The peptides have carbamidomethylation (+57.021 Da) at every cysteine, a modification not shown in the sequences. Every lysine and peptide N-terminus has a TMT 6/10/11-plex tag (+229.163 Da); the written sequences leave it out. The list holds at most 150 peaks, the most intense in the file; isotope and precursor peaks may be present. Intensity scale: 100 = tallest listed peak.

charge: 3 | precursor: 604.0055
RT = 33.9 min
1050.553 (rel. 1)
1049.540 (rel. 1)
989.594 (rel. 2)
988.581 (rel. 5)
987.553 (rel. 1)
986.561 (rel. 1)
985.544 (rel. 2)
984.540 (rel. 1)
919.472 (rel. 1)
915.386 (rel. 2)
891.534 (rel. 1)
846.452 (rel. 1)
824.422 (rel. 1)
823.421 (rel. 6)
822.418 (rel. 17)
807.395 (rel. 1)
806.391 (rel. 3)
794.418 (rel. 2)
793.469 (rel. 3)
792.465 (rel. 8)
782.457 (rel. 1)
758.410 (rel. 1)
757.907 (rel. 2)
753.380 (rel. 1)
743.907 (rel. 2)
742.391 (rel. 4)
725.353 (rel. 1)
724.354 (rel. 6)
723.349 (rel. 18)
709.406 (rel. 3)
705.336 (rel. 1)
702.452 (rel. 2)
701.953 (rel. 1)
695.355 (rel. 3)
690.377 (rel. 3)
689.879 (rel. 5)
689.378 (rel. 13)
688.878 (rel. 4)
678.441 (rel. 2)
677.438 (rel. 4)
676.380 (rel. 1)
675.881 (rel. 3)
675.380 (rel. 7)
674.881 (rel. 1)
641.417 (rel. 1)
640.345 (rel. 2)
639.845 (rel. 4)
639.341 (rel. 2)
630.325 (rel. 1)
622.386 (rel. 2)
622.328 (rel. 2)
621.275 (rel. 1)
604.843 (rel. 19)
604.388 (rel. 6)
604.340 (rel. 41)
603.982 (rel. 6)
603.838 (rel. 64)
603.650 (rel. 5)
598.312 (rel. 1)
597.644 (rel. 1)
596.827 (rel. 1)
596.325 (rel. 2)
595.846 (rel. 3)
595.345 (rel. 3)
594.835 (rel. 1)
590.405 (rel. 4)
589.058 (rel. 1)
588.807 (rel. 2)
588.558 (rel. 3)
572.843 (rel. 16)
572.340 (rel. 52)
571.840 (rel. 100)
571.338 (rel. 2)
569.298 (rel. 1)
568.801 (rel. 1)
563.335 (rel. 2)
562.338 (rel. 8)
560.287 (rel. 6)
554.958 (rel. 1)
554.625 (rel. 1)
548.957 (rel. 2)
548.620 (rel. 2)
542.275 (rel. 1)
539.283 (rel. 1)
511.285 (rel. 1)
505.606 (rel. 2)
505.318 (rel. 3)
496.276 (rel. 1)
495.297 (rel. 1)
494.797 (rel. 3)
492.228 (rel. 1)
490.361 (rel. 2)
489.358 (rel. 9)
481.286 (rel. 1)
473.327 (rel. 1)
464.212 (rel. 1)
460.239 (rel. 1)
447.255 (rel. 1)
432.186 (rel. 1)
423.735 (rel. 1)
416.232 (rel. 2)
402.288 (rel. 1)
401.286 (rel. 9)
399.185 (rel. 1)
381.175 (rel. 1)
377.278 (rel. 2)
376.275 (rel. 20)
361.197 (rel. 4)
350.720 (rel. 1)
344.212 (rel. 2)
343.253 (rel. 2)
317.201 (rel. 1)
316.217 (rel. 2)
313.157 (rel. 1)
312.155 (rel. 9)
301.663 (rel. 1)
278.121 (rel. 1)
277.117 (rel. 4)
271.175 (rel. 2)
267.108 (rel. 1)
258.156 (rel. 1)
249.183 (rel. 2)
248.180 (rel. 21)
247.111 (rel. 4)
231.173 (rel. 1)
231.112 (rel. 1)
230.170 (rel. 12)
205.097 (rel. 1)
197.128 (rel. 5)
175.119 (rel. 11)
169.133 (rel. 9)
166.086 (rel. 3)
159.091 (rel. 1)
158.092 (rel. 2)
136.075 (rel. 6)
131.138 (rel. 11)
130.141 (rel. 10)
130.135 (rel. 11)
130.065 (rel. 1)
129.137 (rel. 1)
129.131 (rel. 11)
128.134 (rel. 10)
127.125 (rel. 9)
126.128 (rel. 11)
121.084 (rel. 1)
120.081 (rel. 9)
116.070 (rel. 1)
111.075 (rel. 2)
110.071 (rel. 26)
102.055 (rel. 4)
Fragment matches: y1 (376.28), y2 (489.36), y3 (590.41), y4 (677.44), y5 (792.47), y6 (891.53), y7 (988.58), y7(2+) (494.80), b2 (416.23), b4 (560.29), b5 (723.35), b6 (822.42), b7 (919.47), y11-18(2+) (688.88), y11-17(2+) (689.38), b4-18 (542.28), b5-18 (705.34), a5 (695.36), a6 (794.42), int(PVD) (312.16), int(PVDS) (399.19), imm(Y) (136.08), cleaved tag (230.17), reporter ion (126.13), reporter ion (127.13), reporter ion (128.13), reporter ion (129.13), reporter ion (129.14), reporter ion (130.14), reporter ion (130.14), reporter ion (131.14), cleaved tag+i (231.17), int(PVD)+i (313.16), y1+i (377.28), y2+i (490.36), y7(2+)+i (495.30), y4+i (678.44), y11-17(2+)+i (689.88), y11-17(2+)+2i (690.38), b5+i (724.35), b5+2i (725.35), y5+i (793.47), b6+i (823.42), b6+2i (824.42)
What it could be: {"ADGSYVPVDSTIK": "very strong, 99%"}
Elemental formula: C75[13C]8H134N16[15N]2O26
Monoisotopic mass: 1808.9926 Da
Error: +1.2 ppm
Share of listed intensity explained: 31%
Cleavages seen: 10 of 12
Observed mass: 1808.995 Da
Order not fixed by the main ion series: A1-D2, G3-S4

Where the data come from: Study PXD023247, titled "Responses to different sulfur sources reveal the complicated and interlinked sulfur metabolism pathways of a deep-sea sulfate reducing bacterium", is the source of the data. The sample is from Oceanidesulfovibrio marinus. Sample conditions: run type: fraction series; strain: CS1; material: cells. Protease used: trypsin. MS2 spectra: HCD, acquired on Q Exactive Plus.